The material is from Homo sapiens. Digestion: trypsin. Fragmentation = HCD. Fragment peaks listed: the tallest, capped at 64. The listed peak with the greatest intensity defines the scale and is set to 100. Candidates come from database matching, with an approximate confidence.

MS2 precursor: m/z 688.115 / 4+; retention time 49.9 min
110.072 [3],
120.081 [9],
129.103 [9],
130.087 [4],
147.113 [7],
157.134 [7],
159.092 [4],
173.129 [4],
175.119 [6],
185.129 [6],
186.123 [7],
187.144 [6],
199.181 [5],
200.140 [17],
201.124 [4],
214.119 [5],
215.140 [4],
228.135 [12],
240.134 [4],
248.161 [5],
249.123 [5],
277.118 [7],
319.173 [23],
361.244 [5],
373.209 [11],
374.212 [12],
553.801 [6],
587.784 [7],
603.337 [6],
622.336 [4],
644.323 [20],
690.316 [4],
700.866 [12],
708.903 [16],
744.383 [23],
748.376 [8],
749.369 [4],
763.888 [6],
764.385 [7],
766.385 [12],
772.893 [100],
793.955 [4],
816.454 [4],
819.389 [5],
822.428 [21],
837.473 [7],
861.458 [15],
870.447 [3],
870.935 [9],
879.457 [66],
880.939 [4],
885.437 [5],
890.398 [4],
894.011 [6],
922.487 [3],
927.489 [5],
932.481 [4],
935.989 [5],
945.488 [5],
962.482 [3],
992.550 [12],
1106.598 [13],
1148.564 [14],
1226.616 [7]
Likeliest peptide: ALVSHNGSLINVGSLLQRAEQQDSGR (0.99)
PTMs: none
Calculated mass: 2748.4267 Da
Intensity explained: 60%
Protein: Cell cycle and apoptosis regulator protein 2 (CCAR2, Q8N163)
Position in protein: 801-826
Species: Homo sapiens
Order taken from the database: A1-L2, V3-N6, G7-S8, Q17-R18, A19-E20, Q21-D23, S24-G25
Assigned peaks:
110.072 → Imm-H
157.134 → a2
173.129 → internal SL-CO
175.119 → y1
185.129 → b2
186.123 → internal NV-CO
200.140 → internal IN-CO
201.124 → internal SL
214.119 → internal NV
228.135 → internal IN
319.173 → y3
553.801 → b11++
587.784 → y10++
603.337 → b12++
622.336 → b6
644.323 → y11++
690.316 → y6
700.866 → y12++
744.383 → y13++
748.376 → b8-H2O
763.888 → y14-H2O++
764.385 → y14-NH3++
766.385 → b8
772.893 → y14++
822.428 → y15++
861.458 → b9-H2O
870.447 → y16-H2O++
870.935 → y16-NH3++
890.398 → y8
935.989 → y17++
992.550 → b10
1106.598 → b11